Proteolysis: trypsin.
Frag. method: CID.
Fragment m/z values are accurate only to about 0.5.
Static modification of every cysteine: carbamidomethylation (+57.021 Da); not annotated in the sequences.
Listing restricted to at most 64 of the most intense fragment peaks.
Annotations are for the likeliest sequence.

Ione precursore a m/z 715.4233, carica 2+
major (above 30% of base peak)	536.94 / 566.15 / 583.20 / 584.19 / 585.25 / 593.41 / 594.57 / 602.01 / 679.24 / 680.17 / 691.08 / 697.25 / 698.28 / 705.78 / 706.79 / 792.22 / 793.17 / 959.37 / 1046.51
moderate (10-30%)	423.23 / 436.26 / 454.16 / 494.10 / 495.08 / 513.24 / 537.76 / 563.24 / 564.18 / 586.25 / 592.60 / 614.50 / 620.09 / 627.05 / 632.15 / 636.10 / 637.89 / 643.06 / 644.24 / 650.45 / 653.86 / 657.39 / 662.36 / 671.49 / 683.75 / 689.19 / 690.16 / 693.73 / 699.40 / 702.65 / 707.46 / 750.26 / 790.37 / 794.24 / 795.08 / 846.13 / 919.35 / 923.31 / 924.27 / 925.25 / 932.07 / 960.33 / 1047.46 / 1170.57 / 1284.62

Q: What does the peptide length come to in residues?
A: Length: 12 residues.

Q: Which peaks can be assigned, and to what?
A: 423.23: y3, 494.10: y4, 536.94: y9 2+, 593.41: y5, 594.57: y10 2+, 959.37: y8, 960.33: y8 M+1, 1170.57: b10

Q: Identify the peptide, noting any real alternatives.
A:
1. LEDLRIPVAYIK 95%

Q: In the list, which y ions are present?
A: y3, y4, y5, y8, y9 and y10.

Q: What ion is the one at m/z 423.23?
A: The signal at m/z 423.23 is annotated y3: the last 3 residues (YIK), charge 1+.

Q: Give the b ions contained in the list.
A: b10.